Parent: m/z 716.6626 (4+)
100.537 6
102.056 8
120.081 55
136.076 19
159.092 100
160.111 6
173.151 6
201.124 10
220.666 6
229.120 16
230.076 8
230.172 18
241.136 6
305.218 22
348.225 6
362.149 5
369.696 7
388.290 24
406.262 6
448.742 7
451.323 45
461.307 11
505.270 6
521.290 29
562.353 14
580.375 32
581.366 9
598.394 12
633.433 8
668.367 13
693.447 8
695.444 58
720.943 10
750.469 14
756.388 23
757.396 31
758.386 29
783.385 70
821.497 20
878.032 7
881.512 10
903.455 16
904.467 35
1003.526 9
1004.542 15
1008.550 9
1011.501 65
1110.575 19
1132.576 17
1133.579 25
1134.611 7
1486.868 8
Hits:
1. (tmtpro)-TDFDLDVISLK(tmtpro)EEGLEK(tmtpro) [0.99]
Modifications: a TMTpro tag on the N-terminus, a TMTpro tag on K11 and a TMTpro tag on K17
Chemical formula: C110[13C]21H214N22[15N]6O41
Calculated monoisotopic mass: 2862.6048 Da
Backbone bonds with an ion: 11 of 16
Precursor neutral mass: 2862.621 Da
Assignments:
  451.323 y1 +K(tmtpro)
  693.447 y3 +LE
  750.469 y4 +G
  1008.550 y6 +EE
  720.943 y7^2+ +K(tmtpro)
  406.262 b1 +(tmtpro)-T
  521.290 b2 +D
  668.367 b3 +F
  783.385 b4 +D
  1011.501 b6 +LD
  1110.575 b7 +V
  562.353 y2-18
  102.056 imm. E
  120.081 imm. F
  305.218 intact tag

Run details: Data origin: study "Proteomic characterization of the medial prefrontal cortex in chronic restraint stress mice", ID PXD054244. Taxonomy: Mus musculus. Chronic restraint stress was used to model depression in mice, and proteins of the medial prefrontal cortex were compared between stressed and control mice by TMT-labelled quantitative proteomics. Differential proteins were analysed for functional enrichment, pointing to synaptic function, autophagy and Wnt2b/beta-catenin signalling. Sample conditions: material: medial prefrontal cortex. The digesting enzyme was trypsin. Data acquired on Orbitrap Fusion Lumos.